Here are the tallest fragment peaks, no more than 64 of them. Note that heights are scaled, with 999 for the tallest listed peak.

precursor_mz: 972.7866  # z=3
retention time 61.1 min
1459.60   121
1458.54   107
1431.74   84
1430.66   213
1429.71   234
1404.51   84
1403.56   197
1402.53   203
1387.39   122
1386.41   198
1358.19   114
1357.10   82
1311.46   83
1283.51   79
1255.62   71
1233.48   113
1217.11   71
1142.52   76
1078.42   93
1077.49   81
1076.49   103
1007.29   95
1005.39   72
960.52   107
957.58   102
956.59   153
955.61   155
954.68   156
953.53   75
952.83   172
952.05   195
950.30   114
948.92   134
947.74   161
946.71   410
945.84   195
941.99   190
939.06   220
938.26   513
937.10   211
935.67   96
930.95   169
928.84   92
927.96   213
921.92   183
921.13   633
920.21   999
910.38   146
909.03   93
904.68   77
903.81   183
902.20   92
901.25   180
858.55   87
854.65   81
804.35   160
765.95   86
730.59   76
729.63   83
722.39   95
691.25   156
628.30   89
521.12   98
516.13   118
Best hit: (cam)-GTHMENAYDFYKPNLASEYPLVDGK
ID confidence: long shot
Alternatives: GTH(cam)MENAYDFYKPNLASEYPLVDGK (long shot); GTHM(cam)ENAYDFYKPNLASEYPLVDGK (long shot)
Peak annotations under the best match:
- 920.21: y8
- 946.71: b16-H2O++ or b16-NH3++
- 1402.53: y13
- 1386.41: b11
- 1403.56: y13 isotope
- 901.25: y23+++
- 1387.39: b11 isotope
- 1007.29: y9
- 1078.42: y10
- 628.30: y6
- 765.95: y14++
- 1357.10: b23++
- 1217.11: y21++

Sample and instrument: Recorded for this sample: material: liver. The protease used was trypsin. Spectra were acquired by CID fragmentation. Fragment tolerance: 0.5 m/z.